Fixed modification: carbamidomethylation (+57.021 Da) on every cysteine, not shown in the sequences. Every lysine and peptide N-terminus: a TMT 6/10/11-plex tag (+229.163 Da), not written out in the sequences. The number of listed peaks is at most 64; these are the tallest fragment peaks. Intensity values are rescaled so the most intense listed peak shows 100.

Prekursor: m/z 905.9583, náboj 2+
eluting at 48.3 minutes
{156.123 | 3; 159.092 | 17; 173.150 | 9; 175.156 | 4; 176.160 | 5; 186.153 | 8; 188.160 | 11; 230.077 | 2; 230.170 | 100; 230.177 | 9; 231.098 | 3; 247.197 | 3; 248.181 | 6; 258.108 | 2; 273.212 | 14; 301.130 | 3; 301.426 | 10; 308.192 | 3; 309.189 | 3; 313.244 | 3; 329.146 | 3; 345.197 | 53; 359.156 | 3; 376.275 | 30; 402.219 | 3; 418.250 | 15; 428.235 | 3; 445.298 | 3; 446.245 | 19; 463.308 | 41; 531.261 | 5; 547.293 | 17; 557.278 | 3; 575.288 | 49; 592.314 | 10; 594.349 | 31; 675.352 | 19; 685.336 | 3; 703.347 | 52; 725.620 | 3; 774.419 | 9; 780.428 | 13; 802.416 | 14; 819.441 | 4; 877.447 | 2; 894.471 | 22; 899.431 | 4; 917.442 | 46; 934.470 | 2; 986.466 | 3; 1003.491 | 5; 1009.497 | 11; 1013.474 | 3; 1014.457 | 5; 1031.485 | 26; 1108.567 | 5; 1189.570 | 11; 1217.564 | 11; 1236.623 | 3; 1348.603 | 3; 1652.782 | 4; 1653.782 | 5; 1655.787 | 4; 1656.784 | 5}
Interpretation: DTEQVDNWMSK
How sure: 99%
Alternatives: none found
Mods: only the fixed ones; Monoisotopic mass: 1809.8973 Da; Error: +2.6 ppm; Backbone bonds with an ion: 10 of 10; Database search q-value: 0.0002; Precursor neutral mass: 1809.902 Da
Marked peaks: 376.275 y1, 463.308 y2, 594.349 y3, 780.428 y4, 894.471 y5, 1009.497 y6, 1108.567 y7, 1236.623 y8, 345.197 b1, 446.245 b2, 575.288 b3, 703.347 b4, 802.416 b5, 917.442 b6, 1031.485 b7, 1217.564 b8, 1348.603 b9, 445.298 y2-H2O, 877.447 y5-NH3, 428.235 b2-H2O, 557.278 b3-H2O, 685.336 b4-H2O, 899.431 b6-H2O, 1013.474 b7-H2O, 1014.457 b7-NH3, 418.250 a2, 547.293 a3, 675.352 a4, 774.419 a5, 1003.491 a7, 1189.570 a8, 230.077 int DN, 231.098 int TE, 258.108 int EQ, 301.130 int NW, 329.146 int VDN, 359.156 int TEQ, 159.092 immonium W, 230.170 intact tag

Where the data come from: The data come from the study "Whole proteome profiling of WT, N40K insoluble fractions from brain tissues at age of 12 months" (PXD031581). This one is from Mus musculus. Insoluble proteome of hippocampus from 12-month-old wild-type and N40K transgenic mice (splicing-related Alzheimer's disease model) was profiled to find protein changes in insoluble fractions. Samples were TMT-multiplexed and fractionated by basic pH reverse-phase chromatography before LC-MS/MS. Recorded for this sample: run type: fraction series; material: hippocampus; time: 12 months of age; extract: RIPA-insoluble fraction (8 M urea, 2% SDS); tmt mix: wild type and N40K transgenic; fraction: 36. Cleavage enzyme: trypsin. Mass spectrometer Q Exactive HF, fragmentation HCD.